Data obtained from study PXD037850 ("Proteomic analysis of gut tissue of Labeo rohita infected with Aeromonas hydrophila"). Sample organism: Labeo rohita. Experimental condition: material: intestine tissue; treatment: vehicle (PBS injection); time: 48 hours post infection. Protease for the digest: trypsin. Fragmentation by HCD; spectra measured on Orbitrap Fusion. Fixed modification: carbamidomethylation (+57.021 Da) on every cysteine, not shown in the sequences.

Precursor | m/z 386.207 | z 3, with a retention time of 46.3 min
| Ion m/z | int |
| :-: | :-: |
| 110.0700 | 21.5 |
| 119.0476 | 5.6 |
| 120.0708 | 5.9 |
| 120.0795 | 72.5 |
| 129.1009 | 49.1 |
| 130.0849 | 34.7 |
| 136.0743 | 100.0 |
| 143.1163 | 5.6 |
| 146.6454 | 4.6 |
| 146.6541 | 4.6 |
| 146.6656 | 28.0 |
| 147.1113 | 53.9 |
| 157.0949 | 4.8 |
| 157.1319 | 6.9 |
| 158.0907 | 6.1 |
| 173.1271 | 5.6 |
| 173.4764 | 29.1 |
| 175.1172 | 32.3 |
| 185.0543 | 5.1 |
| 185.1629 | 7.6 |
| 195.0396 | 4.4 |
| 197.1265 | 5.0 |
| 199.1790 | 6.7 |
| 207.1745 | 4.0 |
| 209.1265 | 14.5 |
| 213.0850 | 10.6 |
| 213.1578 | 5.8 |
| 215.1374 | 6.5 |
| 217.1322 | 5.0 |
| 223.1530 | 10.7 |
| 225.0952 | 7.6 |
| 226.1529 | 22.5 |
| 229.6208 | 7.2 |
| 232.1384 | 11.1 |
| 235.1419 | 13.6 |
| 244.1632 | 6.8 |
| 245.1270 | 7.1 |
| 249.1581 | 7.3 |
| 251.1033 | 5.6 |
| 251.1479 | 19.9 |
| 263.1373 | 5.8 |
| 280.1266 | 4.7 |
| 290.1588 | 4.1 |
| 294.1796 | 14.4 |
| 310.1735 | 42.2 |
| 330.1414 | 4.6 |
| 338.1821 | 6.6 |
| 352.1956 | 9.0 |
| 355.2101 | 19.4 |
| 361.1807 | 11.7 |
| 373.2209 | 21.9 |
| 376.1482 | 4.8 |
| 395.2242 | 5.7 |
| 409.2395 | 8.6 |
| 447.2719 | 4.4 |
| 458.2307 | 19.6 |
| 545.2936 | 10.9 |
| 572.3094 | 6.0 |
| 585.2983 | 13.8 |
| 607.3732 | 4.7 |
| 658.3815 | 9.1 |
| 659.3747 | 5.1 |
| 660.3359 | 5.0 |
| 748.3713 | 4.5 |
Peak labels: y1 (147.1113); y2 (310.1735); y3 (409.2395); y4 (572.3094); b2 (226.1529); b3 (373.2209); b5 (585.2983); y1-H2O (129.1009); y1-NH3 (130.0849); b2-NH3 (209.1265); b3-H2O (355.2101); int PD (213.0850); int PF-CO (217.1322); int YV-CO (235.1419); int PF (245.1270); int YV (263.1373); int PDY (376.1482); immonium F (120.0795); immonium Y (136.0743)
Best match: KPFPDYVYK
Posterior probability: 99%
Alternatives: -
Modifications: none; Cleavages seen: 6 of 8; Order not fixed by the main ion series: K1-P2, P4-D5